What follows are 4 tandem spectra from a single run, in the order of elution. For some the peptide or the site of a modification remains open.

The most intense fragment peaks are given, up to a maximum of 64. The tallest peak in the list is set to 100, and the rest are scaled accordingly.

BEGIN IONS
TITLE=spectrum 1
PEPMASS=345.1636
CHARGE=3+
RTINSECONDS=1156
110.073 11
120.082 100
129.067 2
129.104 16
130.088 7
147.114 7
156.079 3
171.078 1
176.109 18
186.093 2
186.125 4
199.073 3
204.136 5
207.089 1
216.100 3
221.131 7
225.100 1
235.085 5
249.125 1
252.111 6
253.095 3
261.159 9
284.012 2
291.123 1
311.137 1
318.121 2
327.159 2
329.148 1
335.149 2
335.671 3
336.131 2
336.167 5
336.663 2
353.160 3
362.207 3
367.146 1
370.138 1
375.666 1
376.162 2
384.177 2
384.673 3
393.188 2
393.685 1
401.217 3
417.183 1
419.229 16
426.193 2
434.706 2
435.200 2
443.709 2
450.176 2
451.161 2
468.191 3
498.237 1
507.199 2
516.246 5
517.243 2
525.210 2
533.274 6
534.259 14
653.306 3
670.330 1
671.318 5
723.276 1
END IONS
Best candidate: FTNHN[Deamidated]GTGGK
Certainty: 0.98
Order not fixed by the main ion series: none
Ion assignments:
120.082: imm(F)
419.229: y_5
129.104: y_1-H2O
534.259: y_6
110.073: imm(H)
261.159: y_3
130.088: y_1-NH3
221.131: a_2
147.114: y_1
252.111: internal NH
204.136: y_2
671.318: y_7
336.167: y_7++
516.246: y_6-H2O
186.125: y_2-H2O
216.100: internal TN
253.095: internal HN[Deamidated]
362.207: y_4
401.217: y_5-H2O
384.673: y_8-NH3++
353.160: internal TNH
468.191: internal TNHN[Deamidated]
653.306: y_7-H2O
335.149: internal TNH-H2O
435.200: y_9-NH3++
327.159: y_7-H2O++
393.188: y_8++
434.706: y_9-H2O++
384.177: y_8-H2O++
517.243: parent++
443.709: y_9++
249.125: b_2
225.100: internal HN[Deamidated]-CO

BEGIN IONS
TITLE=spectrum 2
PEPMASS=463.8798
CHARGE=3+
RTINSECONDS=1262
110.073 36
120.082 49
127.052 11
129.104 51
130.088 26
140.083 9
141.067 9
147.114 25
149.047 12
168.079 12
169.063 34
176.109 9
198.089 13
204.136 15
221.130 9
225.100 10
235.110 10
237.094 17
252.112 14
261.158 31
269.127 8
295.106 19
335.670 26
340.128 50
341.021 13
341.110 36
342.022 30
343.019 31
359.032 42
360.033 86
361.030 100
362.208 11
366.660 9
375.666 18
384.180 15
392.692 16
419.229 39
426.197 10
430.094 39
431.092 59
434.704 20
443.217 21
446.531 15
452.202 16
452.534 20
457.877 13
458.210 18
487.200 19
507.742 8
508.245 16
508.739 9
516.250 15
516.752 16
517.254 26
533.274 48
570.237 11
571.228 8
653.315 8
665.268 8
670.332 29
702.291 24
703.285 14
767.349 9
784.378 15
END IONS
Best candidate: QGGDFTNHNGTGGK
Certainty: 0.99
Order not fixed by the main ion series: Q1-D4
Ion assignments:
129.104: y_1-H2O
340.128: b_4-H2O
120.082: imm(F)
533.274: y_6
419.229: y_5
341.110: b_4-NH3
110.073: imm(H)
169.063: b_2-NH3
261.158: y_3
670.332: y_7
130.088: y_1-NH3
335.670: y_7++
147.114: y_1
702.291: b_7-H2O
443.217: y_9++
434.704: y_9-NH3++
487.200: b_5-H2O
458.210: parent-NH3+++
392.692: y_8++
516.752: y_10++
204.136: y_2
384.180: y_8-NH3++
784.378: y_8
516.250: y_6-NH3
252.112: internal NH
457.877: parent-H2O+++
168.079: b_2-H2O
362.208: y_4
225.100: b_3-H2O
767.349: y_8-NH3
507.742: y_10-H2O++

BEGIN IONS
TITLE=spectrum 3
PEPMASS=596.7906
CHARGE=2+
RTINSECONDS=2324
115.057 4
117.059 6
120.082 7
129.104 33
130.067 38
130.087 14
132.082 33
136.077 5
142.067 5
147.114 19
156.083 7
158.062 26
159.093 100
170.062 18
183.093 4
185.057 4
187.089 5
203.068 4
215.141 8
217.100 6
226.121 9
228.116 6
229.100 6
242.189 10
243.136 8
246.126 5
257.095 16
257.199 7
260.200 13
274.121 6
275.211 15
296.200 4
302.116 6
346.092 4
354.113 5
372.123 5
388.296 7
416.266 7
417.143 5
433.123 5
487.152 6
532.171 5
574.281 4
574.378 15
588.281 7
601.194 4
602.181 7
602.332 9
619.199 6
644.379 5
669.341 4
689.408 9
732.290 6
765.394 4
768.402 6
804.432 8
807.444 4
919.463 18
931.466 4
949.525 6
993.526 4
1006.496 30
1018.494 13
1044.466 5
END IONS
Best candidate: WSDDDWLKK
Certainty: 0.99
Order not fixed by the main ion series: none
Ion assignments:
159.093: imm(W)
129.104: y_1-H2O
1006.496: y_8
147.114: y_1
919.463: y_7
574.378: y_4
275.211: y_2
130.087: y_1-NH3
689.408: y_5
804.432: y_6
388.296: y_3
588.281: parent-NH3++
257.199: y_2-H2O
274.121: b_2
532.171: internal DDDW
417.143: internal DDW
433.123: internal SDDD
246.126: a_2
601.194: b_5-H2O
346.092: internal DDD

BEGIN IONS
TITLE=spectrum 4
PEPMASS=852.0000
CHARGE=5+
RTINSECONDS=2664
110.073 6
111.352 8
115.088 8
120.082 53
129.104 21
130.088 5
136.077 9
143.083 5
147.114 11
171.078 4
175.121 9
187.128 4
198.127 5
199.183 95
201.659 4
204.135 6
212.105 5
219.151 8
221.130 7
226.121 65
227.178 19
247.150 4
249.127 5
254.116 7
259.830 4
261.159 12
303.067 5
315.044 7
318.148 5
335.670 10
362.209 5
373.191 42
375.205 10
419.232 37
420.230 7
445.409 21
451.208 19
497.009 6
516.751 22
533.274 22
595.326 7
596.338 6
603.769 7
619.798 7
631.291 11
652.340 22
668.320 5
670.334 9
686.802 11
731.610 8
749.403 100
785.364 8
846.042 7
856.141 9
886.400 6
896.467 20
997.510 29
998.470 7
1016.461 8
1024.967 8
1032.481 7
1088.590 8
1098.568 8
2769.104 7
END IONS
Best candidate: LC[Carbamidomethyl]THEKGFGFKGSSFHRIIPQFMC[Carbamidomethyl]QGGDFTN[Deamidated]HNGTGGK
Certainty: 0.20
Other candidates: LC[Carbamidomethyl]THEKGFGFKGSSFHRIIPQFMC[Carbamidomethyl]Q[Deamidated]GGDFTNHNGTGGK (prob. 0.15); LC[Carbamidomethyl]THEKGFGFKGSSFHRIIPQ[Deamidated]FMC[Carbamidomethyl]QGGDFTNHNGTGGK (prob. 0.15); LC[Carbamidomethyl]THEKGFGFKGSSFHRIIPQFMC[Carbamidomethyl]QGGDFTNHNGTGGK picked at isotope +1 (prob. 0.10)
Ion assignments (best match):
120.082: imm(F)
373.191: internal PQF
419.232: y_5
533.274: y_6
129.104: y_1-H2O
261.159: y_3
686.802: y_14-H2O++
147.114: y_1
335.670: y_7++
670.334: y_7
785.364: y_8
1016.461: y_10-NH3
420.230: internal FKGS
886.400: y_9
204.135: y_2
110.073: imm(H)
130.088: y_1-NH3
362.209: y_4

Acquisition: Sample organism: Homo sapiens. The fragments were produced by HCD.